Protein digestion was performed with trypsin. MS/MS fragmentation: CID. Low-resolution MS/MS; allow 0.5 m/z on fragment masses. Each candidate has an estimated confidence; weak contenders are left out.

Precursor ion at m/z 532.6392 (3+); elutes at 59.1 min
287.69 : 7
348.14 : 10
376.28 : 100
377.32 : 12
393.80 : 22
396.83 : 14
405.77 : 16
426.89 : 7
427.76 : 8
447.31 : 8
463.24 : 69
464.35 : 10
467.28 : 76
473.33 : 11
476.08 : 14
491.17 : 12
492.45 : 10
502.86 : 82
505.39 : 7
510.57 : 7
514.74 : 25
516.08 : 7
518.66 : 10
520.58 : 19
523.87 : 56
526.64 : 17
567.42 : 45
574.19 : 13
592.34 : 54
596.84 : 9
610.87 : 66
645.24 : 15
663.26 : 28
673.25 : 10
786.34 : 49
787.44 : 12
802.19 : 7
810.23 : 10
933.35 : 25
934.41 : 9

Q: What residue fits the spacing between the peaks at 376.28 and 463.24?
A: The peaks are 86.96 apart, matching serine (S) with residue mass 87.03.

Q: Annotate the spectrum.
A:
| m/z | ion |
|---|---|
| 376.28 | y1 |
| 377.32 | y1 iso1 |
| 393.80 | b5++ |
| 396.83 | y5-H2O++ |
| 405.77 | y5++ |
| 463.24 | y2 |
| 464.35 | y2 iso1 |
| 467.28 | b6++ |
| 502.86 | b7++ |
| 526.64 | p-H2O+++ |
| 567.42 | b8++ |
| 574.19 | y3-H2O |
| 592.34 | y3 |
| 610.87 | b9++ |
| 645.24 | y4-H2O or a4 |
| 663.26 | y4 |
| 673.25 | b4 |
| 786.34 | b5 |
| 787.44 | b5 iso1 |
| 810.23 | y5 |
| 933.35 | b6 |
| 934.41 | b6 iso1 |

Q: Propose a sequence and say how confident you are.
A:
#1 [+229.1629]-SLENIFAESK[+229.1629] - near certain

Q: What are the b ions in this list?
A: b4, b5, b6, b7, b8 and b9.